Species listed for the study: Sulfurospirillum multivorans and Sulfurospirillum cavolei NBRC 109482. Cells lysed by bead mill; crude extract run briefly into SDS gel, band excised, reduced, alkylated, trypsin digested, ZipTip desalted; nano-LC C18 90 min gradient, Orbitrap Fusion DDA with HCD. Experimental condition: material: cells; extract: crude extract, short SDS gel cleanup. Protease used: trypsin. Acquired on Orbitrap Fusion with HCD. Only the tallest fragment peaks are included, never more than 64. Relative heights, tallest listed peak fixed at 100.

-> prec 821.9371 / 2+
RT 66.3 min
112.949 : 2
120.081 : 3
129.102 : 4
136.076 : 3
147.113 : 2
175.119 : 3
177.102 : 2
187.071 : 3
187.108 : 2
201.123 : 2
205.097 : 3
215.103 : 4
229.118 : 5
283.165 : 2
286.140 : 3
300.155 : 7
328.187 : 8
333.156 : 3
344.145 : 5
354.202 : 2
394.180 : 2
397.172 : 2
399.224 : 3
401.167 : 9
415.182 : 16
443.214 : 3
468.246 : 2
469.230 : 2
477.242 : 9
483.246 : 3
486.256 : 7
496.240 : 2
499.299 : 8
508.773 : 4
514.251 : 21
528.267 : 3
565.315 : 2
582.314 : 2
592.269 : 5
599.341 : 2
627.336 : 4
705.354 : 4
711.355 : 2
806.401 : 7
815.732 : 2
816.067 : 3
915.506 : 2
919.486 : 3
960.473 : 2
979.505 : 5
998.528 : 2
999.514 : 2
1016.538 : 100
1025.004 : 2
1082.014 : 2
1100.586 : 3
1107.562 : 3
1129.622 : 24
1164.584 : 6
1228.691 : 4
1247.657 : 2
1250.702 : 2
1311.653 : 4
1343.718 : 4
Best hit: ADIDVLPLTIDSNTR
ID confidence: 0.99
Calculated monoisotopic mass: 1641.8574 Da; Bonds covered: 11 of 14; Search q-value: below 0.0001; Organism: Sulfurospirillum multivorans; Stretches of unproven order: A1-D2, S12-T14
Fragment assignments: 175.119 y1+, 187.071 b2+, 187.108 int(DV-CO), 201.123 int(DI-CO), 215.103 int(DV), 229.118 int(DI), 300.155 b3+, 328.187 int(IDV), 344.145 int(DID), 397.172 b4-H2O+, 415.182 b4+, 443.214 int(DIDV), 477.242 y4+, 486.256 a5+, 496.240 b5-H2O+, 508.773 y9++, 514.251 b5+, 565.315 y10++, 592.269 y5+, 599.341 a6+, 627.336 b6+, 705.354 y6+, 806.401 y7+, 919.486 y8+, 998.528 y9-H2O+, 999.514 y9-NH3+, 1016.538 y9+, 1129.622 y10+, 1228.691 y11+, 1343.718 y12+
Probably co-isolated: GFQFGGAGYM[Oxidation]IPNIR (2+), giving 205.097 b2+, 333.156 b3+, 499.299 y4+, 979.505 y8+, 1107.562 y10+, 1164.584 y11+, 1311.653 y12+